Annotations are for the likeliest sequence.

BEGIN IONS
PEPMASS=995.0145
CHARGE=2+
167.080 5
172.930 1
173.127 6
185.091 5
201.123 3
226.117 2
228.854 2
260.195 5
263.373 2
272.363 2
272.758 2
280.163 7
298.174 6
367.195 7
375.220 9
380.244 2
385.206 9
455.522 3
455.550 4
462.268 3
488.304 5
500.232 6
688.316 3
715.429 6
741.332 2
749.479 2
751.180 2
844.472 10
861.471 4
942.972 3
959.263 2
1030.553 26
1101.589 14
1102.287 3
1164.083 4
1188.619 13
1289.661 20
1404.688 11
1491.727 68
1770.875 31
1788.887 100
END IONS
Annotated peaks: {"int PS-H2O": 167.08, "a2": 173.13, "int PS": 185.09, "b2": 201.12, "y2": 260.20, "b3-H2O": 280.16, "b3": 298.17, "b4-H2O": 367.20, "y3": 375.22, "b4": 385.21, "y4": 488.30, "int PSLSD": 500.23, "y6": 715.43, "y7": 844.47, "y17-NH3++": 942.97, "y8": 1030.55, "y9": 1101.59, "y10": 1188.62, "y11": 1289.66, "y12": 1404.69, "y13": 1491.73, "y16-H2O": 1770.88, "y16": 1788.89}
Match: SLPSLSDTSAWENLLDLK
Confidence: confident
Modifications: none; Monoisotopic mass: 1988.0102 Da; Precursor mass error: +2.1 ppm; Share of listed intensity explained: 89%; Cleavages seen: 14 of 17; Termini: one end was not made by the enzyme; Residues whose order the peaks leave open: S1-L2, N13-L14, L17-K18

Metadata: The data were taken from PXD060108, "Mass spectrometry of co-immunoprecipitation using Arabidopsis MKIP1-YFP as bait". Species: Arabidopsis thaliana. Sample conditions: strain: Col-0; extract: anti-YFP co-immunoprecipitate. Peptides were produced with trypsin as the protease. The peptides were measured on Q Exactive. Peaks come from MaxQuant's processed lists, in which most multiply charged fragments are given as 1+.